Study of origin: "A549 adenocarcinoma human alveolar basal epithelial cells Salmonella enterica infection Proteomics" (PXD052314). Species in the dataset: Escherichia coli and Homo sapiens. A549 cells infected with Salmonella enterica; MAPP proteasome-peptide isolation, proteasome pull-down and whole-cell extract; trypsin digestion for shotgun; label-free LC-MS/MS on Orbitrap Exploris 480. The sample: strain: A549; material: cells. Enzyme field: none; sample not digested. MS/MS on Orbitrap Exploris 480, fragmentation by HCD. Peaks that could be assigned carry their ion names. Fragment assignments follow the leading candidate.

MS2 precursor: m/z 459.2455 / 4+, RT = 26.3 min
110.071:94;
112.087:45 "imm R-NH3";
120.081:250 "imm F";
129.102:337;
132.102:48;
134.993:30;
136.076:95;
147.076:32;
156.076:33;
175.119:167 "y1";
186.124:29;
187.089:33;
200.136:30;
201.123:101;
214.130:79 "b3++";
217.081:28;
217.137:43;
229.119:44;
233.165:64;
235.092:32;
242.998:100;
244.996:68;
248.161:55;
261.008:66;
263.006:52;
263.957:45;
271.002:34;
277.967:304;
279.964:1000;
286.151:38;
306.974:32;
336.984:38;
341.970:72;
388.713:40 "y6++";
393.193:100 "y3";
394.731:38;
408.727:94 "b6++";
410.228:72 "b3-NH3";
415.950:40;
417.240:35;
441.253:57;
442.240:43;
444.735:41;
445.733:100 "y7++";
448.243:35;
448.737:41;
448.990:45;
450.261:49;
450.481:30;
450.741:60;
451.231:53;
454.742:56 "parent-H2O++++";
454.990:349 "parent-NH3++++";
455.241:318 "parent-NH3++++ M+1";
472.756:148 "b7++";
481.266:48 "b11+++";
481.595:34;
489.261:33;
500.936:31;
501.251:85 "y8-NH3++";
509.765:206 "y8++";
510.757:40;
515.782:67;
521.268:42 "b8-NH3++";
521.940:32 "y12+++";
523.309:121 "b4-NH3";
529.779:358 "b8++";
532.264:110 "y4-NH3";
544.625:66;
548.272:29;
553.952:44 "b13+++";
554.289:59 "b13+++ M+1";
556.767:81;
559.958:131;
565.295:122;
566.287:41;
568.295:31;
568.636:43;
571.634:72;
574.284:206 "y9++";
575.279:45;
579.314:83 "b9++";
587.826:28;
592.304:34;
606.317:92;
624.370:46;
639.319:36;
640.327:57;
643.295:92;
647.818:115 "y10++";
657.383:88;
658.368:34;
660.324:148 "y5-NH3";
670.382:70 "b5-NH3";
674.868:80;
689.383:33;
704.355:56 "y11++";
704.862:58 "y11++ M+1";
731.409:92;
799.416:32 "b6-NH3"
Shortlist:
1. NRRLFEQNVQRSMR [99%]
Modified residues: none | Precursor error: -0.6 ppm | Bonds covered: 10 of 13 | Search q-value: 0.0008 | Source protein: NEDD8-conjugating enzyme Ubc12 (UBE2M, P61081) | Position in protein: 156-169 | Organism: Homo sapiens | Precursor neutral mass: 1832.953 Da | Residues the ladder does not order: N1-R2, Q10-R11, S12-M13